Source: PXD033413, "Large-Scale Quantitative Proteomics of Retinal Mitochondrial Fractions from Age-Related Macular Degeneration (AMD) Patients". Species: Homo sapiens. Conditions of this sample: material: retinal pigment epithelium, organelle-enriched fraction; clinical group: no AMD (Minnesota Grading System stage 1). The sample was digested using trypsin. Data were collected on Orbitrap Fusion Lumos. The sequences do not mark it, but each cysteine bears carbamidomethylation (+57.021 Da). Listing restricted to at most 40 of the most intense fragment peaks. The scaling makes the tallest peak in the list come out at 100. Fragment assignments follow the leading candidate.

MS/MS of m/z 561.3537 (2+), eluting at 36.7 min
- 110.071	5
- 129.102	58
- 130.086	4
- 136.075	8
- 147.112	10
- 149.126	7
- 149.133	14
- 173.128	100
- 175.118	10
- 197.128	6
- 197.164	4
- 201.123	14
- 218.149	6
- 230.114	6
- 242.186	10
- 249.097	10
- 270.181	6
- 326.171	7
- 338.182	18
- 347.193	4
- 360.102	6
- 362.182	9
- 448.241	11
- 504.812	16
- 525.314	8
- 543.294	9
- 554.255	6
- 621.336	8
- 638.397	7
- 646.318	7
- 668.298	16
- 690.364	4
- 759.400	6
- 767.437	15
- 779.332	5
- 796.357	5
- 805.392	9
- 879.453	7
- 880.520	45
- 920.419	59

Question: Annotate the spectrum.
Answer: 129.102 y1-18; 880.520 y7; 504.812 y8^2; 767.437 y6; 147.112 y1; 242.186 b2; 525.314 y4; 638.397 y5; 110.071 immonium H; 130.086 y1-17

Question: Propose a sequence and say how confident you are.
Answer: IKLELHQLK (very high)
Likely also present: SIDDEITEAK (2+, m/z 560.77): 201.123 b2; 218.149 y2; 347.193 y3; 448.241 y4; 690.364 y6; 805.392 y7; 920.419 y8